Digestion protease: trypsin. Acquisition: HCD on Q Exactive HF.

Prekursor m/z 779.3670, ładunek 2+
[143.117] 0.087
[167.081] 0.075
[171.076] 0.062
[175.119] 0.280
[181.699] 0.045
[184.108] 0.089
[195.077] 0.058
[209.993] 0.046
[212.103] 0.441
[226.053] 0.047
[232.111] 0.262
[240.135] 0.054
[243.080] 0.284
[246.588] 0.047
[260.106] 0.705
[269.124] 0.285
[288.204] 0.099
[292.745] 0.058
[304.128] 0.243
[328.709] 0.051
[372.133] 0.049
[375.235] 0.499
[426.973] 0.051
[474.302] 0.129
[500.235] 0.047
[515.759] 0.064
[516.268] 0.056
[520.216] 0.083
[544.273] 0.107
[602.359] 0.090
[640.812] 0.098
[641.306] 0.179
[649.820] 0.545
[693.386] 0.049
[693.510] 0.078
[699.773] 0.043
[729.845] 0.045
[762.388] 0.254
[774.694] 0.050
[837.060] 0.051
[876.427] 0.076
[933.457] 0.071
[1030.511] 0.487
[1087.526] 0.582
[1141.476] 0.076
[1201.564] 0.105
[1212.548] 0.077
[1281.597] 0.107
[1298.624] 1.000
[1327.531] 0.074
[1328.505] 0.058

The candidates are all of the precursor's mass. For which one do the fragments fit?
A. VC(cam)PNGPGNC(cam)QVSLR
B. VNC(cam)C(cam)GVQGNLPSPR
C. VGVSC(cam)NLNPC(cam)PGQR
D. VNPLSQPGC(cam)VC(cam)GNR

A. How many b and y ions match? 17 for A, 2 for B, 2 for C and 3 for D.

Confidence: 99%
Fragment ions: 175.119 y1, 184.108 internal PN-CO, 212.103 internal PN, 232.111 a2, 260.106 b2, 269.124 internal PNG, 288.204 y2, 372.133 internal C(cam)PN, 375.235 y3, 474.302 y4, 515.759 y9++, 544.273 y10++, 602.359 y5, 640.812 y12-H2O++, 641.306 y12-NH3++, 649.820 y12++, 729.845 y13++, 762.388 y6, 876.427 y7, 933.457 y8, 1030.511 y9, 1087.526 y10, 1201.564 y11, 1281.597 y12-NH3, 1298.624 y12